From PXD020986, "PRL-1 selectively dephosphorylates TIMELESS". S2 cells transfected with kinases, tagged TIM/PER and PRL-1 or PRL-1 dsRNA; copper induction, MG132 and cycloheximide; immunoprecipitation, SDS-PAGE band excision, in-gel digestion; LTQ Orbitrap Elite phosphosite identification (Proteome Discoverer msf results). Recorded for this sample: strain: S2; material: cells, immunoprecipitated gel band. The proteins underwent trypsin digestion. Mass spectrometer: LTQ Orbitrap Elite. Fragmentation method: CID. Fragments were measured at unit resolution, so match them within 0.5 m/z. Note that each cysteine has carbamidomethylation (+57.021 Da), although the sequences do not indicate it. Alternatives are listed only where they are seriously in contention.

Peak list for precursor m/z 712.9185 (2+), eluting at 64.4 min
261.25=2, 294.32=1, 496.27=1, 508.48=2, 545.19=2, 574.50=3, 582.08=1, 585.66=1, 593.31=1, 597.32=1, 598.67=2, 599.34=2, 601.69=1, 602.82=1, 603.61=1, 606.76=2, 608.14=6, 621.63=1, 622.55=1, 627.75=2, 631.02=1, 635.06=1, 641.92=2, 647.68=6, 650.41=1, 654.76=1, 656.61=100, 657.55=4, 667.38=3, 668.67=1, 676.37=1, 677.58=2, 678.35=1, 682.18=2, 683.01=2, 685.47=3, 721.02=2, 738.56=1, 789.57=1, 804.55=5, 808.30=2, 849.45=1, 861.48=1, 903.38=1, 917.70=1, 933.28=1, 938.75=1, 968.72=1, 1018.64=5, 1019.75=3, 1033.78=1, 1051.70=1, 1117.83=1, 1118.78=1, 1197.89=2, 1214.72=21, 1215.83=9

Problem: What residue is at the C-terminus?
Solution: Lysine [K].

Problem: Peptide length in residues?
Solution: It has 13 residues.

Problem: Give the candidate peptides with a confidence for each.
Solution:
  IPPVTLTESLLNK, very high

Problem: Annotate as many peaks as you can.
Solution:
- y5, 574.50
- y11++, 608.14
- y12-H2O++, 647.68
- y12++, 656.61
- y6-H2O, 685.47
- y7, 804.55
- y9, 1018.64
- y9 isotope, 1019.75
- y11, 1214.72
- y11 isotope, 1215.83

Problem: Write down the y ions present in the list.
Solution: y5, y7, y9, y11 and y12.

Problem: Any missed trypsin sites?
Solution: Missed cleavages: none.

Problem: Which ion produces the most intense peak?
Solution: mz=656.61; ion=y12++; description=the last 12 residues (PPVTLTESLLNK), charge 2+

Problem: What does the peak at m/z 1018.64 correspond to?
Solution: The ion at m/z 1018.64 is y9, corresponding to the last 9 residues (TLTESLLNK), charge 1+.